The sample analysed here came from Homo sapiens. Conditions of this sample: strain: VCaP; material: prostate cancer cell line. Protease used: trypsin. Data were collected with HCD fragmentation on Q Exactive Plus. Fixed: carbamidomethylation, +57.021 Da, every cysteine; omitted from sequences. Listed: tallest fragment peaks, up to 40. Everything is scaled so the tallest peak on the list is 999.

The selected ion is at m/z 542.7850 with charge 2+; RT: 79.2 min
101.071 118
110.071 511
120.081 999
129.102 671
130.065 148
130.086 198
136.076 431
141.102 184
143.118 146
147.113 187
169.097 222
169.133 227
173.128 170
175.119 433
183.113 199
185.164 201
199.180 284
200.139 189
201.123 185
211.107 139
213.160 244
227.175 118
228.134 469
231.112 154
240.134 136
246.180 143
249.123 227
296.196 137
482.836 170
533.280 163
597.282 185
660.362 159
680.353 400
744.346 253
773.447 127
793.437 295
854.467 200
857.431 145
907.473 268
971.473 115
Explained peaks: 101.071 -> imm Q, 120.081 -> imm F, 175.119 -> y1, 200.139 -> a2, 211.107 -> b2-NH3, 228.134 -> b2, 533.280 -> y4-CH4SO, 597.282 -> y4, 680.353 -> y5-CH4SO, 744.346 -> y5, 793.437 -> y6-CH4SO, 857.431 -> y6, 907.473 -> y7-CH4SO, 971.473 -> y7
ID: INLFM(+15.99)QFR
Posterior probability: 99%
Calculated mass: 1083.5535 Da
Intensity explained: 42%
Backbone bonds with an ion: 5 of 7
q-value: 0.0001
Taxon: Homo sapiens
Stretches of unproven order: M5-F7